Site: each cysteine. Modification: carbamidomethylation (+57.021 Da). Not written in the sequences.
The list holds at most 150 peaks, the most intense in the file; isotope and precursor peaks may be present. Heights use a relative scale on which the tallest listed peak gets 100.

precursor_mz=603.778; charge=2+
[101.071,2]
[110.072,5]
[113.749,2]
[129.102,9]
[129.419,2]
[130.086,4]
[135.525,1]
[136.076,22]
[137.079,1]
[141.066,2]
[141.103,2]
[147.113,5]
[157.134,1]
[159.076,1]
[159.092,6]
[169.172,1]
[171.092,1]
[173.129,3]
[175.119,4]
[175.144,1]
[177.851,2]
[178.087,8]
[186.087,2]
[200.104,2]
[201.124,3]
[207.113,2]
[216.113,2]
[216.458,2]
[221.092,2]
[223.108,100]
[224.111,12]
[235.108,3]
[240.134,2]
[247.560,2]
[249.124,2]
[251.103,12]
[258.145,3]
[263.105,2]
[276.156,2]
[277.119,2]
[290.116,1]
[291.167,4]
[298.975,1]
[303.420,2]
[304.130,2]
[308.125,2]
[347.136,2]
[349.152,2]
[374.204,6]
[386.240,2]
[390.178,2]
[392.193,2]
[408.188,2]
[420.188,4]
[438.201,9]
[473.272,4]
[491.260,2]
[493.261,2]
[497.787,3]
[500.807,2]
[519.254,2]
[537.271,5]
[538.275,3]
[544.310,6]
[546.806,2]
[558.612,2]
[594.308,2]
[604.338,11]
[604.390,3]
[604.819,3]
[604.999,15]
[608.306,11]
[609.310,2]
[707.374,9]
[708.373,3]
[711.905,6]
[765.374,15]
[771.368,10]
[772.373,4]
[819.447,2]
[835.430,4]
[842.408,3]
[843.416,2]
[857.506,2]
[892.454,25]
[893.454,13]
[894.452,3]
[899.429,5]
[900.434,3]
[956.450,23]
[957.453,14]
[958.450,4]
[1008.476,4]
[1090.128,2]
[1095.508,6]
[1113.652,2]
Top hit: SYGGAYAVM[Oxidation]GSK, very high, 99%
Calculated monoisotopic mass: 1205.5387 Da
Explained intensity: 68%
Cleavages seen: 9 of 11
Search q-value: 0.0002
Source protein: Biotin-dependent long chain acyl-coenzyme A carboxylase beta4 subunit (accD4, O53578)
Residues: 407-418
Protein's organism: Mycobacterium tuberculosis
Residues the ladder does not order: S1-Y2, G10-S11
Interpreted peaks: 129.10 [y1-H2O+] | 130.09 [y1-NH3+] | 136.08 [imm. Y] | 137.08 [imm. Y M+1] | 147.11 [y1+] | 186.09 [int GGA] | 207.11 [int AY-CO] | 221.09 [int YG] | 223.11 [a2+] | 224.11 [a2+ M+1] | 235.11 [int AY] | 251.10 [b2+] | 290.12 [b3-H2O+] | 291.17 [y3+] | 304.13 [int VM[Oxidation]G] | 308.13 [b3+] | 347.14 [b4-H2O+] | 349.15 [int YGGA] | 374.20 [y4-CH4SO+] | 420.19 [y4-H2O+] | 438.20 [y4+] | 473.27 [y5-CH4SO+] | 537.27 [y5+] | 538.28 [y5+ M+1] | 544.31 [y6-CH4SO+] | 608.31 [y6+] | 609.31 [y6+ M+1] | 707.37 [y7-CH4SO+] | 708.37 [y7-CH4SO+ M+1] | 771.37 [y7+] | 772.37 [y7+ M+1] | 835.43 [y9-CH4SO+] | 842.41 [y8+] | 843.42 [y8+ M+1] | 892.45 [y10-CH4SO+] | 893.45 [y10-CH4SO+ M+1] | 894.45 [y10-CH4SO+ M+2] | 899.43 [y9+] | 900.43 [y9+ M+1] | 956.45 [y10+] | 957.45 [y10+ M+1] | 958.45 [y10+ M+2]

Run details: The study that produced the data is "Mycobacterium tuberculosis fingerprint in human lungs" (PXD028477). The study's record names Homo sapiens and Mycobacterium tuberculosis H37Rv. The sample: material: exhaled breath condensate; extract: total protein, trypsin digest. Peptides were produced with trypsin as the protease. Data acquired on Q Exactive HF-X.